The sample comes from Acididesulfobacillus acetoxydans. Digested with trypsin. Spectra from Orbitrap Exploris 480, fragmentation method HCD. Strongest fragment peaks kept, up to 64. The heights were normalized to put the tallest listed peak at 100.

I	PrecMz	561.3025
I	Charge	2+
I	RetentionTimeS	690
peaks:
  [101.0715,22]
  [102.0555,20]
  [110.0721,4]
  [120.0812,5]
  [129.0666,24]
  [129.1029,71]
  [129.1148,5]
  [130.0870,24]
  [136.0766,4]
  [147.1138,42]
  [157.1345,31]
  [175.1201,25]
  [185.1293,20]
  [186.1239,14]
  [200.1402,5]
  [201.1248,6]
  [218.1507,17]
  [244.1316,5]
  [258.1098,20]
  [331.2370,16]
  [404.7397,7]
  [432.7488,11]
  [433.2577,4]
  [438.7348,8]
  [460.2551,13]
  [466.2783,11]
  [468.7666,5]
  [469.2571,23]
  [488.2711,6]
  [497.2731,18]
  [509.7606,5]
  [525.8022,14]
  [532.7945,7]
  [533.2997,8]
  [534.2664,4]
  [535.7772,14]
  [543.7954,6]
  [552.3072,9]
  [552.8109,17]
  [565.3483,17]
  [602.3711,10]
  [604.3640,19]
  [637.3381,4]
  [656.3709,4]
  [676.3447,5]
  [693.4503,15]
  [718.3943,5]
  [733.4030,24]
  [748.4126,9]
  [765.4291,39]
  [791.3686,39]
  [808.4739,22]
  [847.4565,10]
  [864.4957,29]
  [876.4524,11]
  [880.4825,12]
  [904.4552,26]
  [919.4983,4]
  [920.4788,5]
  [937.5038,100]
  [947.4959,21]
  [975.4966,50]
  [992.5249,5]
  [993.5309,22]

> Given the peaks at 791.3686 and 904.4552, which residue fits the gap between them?
The spacing of 113.0866 matches leucine or isoleucine (L/I), whose residue mass is 113.0841.

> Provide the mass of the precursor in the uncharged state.
With 1.00728 as the proton mass, (m/z − 1.00728) × 2 = 1120.590 Da.

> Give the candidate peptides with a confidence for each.
GAEVYRDLAK, probability 99%

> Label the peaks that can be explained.
101.07 (a2) | 102.06 (Imm-E) | 129.07 (b2) | 129.10 (y1-H2O) | 129.11 (Imm-R) | 130.09 (y1-NH3) | 136.08 (Imm-Y) | 147.11 (y1) | 157.13 (internal-LA-CO) | 185.13 (internal-LA) | 200.14 (y2-H2O) | 201.12 (y2-NH3) | 218.15 (y2) | 258.11 (b3) | 331.24 (y3) | 432.75 (y7^2) | 488.27 (y8-H2O^2) | 497.27 (y8^2) | 532.79 (y9^2) | 533.30 (y9^2 iso1) | 534.27 (internal-VYRD) | 602.37 (y5) | 676.34 (b6) | 748.41 (y6-NH3) | 765.43 (y6) | 791.37 (b7) | 864.50 (y7) | 904.46 (b8) | 947.50 (a9) | 975.50 (b9) | 993.53 (y8)